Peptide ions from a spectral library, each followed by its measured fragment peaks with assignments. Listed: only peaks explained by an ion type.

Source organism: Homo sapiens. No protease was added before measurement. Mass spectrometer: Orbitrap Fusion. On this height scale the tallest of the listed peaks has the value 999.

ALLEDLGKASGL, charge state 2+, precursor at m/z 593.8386
m/z = 86.096 | height = 100 | label = immonium L/I; m/z = 132.102 | height = 13 | label = y1+; m/z = 157.134 | height = 92 | label = a2+; m/z = 185.129 | height = 86 | label = b2+; m/z = 186.124 | height = 27 | label = internal-GK;
m/z = 189.123 | height = 30 | label = y2+; m/z = 215.139 | height = 25 | label = internal-LE-CO; m/z = 243.134 | height = 27 | label = internal-LE; m/z = 276.156 | height = 14 | label = y3+; m/z = 298.213 | height = 35 | label = b3+;
m/z = 358.162 | height = 39 | label = internal-LED; m/z = 427.256 | height = 18 | label = b4+; m/z = 475.288 | height = 16 | label = y5+; m/z = 532.310 | height = 109 | label = y6+; m/z = 542.283 | height = 19 | label = b5+;
m/z = 645.394 | height = 54 | label = y7+; m/z = 655.367 | height = 41 | label = b6+; m/z = 760.420 | height = 119 | label = y8+; m/z = 840.484 | height = 14 | label = b8+; m/z = 871.451 | height = 35 | label = y9-H2O+;
m/z = 889.463 | height = 149 | label = y9+; m/z = 911.520 | height = 37 | label = b9+; m/z = 998.552 | height = 55 | label = b10+; m/z = 1002.548 | height = 183 | label = y10+; m/z = 1055.573 | height = 53 | label = b11+;
m/z = 1186.668 | height = 999 | label = parent+
Confidence: very high, 99%

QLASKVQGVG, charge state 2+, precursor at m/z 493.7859
m/z = 84.044 | height = 48 | label = immonium Q-NH3; m/z = 84.080 | height = 55 | label = immonium K-NH3; m/z = 86.096 | height = 38 | label = immonium L/I; m/z = 101.071 | height = 30 | label = a1+; m/z = 157.097 | height = 25 | label = y2-H2O+;
m/z = 175.108 | height = 18 | label = y2+; m/z = 214.155 | height = 86 | label = a2+; m/z = 224.139 | height = 38 | label = b2-H2O+; m/z = 242.150 | height = 27 | label = b2+; m/z = 285.155 | height = 17 | label = internal-VQG;
m/z = 360.187 | height = 18 | label = y4+; m/z = 386.240 | height = 20 | label = internal-ASKV; m/z = 398.223 | height = 19 | label = b8-NH3++; m/z = 447.265 | height = 20 | label = b9-H2O++; m/z = 587.351 | height = 28 | label = y6+;
m/z = 610.356 | height = 45 | label = b6-NH3+; m/z = 674.383 | height = 67 | label = y7+; m/z = 738.415 | height = 46 | label = b7-NH3+; m/z = 745.420 | height = 179 | label = y8+; m/z = 795.435 | height = 183 | label = b8-NH3+;
m/z = 894.505 | height = 132 | label = b9-NH3+; m/z = 911.530 | height = 45 | label = b9+; m/z = 986.562 | height = 999 | label = parent+
Confidence: very high, 99%